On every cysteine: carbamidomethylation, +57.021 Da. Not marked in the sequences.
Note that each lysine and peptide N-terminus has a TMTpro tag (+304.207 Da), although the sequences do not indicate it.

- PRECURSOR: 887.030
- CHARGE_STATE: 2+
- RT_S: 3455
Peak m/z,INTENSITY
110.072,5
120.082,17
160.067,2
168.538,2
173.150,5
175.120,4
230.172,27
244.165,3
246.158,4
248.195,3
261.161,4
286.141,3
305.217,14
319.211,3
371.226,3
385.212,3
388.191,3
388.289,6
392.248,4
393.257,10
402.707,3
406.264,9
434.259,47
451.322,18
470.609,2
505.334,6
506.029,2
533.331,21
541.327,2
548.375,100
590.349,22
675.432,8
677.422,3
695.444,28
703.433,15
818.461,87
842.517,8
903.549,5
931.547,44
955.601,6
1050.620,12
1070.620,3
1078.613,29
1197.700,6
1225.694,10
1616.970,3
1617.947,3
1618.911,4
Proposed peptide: EVGLDLFFPK
Probability correct: 0.99
Mods: only the fixed ones
Chemical formula: C73[13C]14H135N13[15N]4O21
Explained intensity: 81%
Backbone bonds with an ion: 9 of 9
Organism: Mus musculus
Residues the ladder does not order: none
Ion assignments: 120.082 = imm F, 261.161 = int LF, 286.141 = int GLD, 305.217 = intact tag, 385.212 = int VGLD, 406.264 = a1, 434.259 = b1, 451.322 = y1, 505.334 = a2, 533.331 = b2, 548.375 = y2, 590.349 = b3, 695.444 = y3, 703.433 = b4, 818.461 = b5, 842.517 = y4, 903.549 = a6, 931.547 = b6, 955.601 = y5, 1050.620 = a7, 1070.620 = y6, 1078.613 = b7, 1225.694 = b8

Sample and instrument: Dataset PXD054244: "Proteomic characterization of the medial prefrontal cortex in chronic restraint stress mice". The analysed material came from Mus musculus. Conditions of this sample: material: medial prefrontal cortex. Enzymatic digestion was performed using trypsin. These spectra were measured on Orbitrap Fusion Lumos.